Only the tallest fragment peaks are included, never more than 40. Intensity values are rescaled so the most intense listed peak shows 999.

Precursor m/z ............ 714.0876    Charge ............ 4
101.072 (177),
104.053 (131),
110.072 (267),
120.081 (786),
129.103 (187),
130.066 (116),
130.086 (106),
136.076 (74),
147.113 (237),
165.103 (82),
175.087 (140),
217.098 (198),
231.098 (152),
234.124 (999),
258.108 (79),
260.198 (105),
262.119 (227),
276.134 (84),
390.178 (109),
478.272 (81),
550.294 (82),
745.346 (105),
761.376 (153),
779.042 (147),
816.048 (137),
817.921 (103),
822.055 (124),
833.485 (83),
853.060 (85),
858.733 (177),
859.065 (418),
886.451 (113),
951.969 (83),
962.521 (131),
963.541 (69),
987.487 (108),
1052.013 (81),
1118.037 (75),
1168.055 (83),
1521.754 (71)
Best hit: NFQETMEAMHIMGFSHEEILSMLK
Assignment confidence: 99%
Theoretical neutral mass: 2852.3006 Da | Explained intensity: 77% | Cleavages seen: 16 of 23 | Protein match: Myosin-10 (MYH10, P35580) | Location: 325-348 | Species: Homo sapiens | Neutral mass: 2852.321 Da
Ion assignments: 234.12 = a2, 120.08 = imm F, 110.07 = imm H, 147.11 = y1, 262.12 = b2, 129.10 = y1-H2O, 101.07 = imm Q, 761.38 = y13^2, 231.10 = internal ET, 779.04 = y20^3, 962.52 = y8, 104.05 = imm M, 822.06 = y21^3, 886.45 = y15^2, 390.18 = b3, 987.49 = y17^2, 130.09 = y1-NH3, 745.35 = y19^3, 260.20 = y2, 817.92 = y14^2, 276.13 = internal FQ, 1168.06 = y20^2, 833.49 = y7, 951.97 = y16^2, 550.29 = y9^2, 478.27 = y4, 1052.01 = y18^2, 258.11 = internal QE, 1521.75 = y13

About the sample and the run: Sampled organism(s): Homo sapiens. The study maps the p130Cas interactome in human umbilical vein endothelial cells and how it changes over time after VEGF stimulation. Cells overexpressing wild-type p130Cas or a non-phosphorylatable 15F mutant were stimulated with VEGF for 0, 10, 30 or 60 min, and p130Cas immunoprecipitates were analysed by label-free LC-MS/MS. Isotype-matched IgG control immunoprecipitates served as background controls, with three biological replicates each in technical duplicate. Conditions of this sample: strain: HUVEC; material: endothelial cell lysate immunoprecipitate; treatment: VEGF; time: 60 min; method: nanoLC-MS/MS Q Exactive, label-free DDA. How were the ions fragmented? By HCD.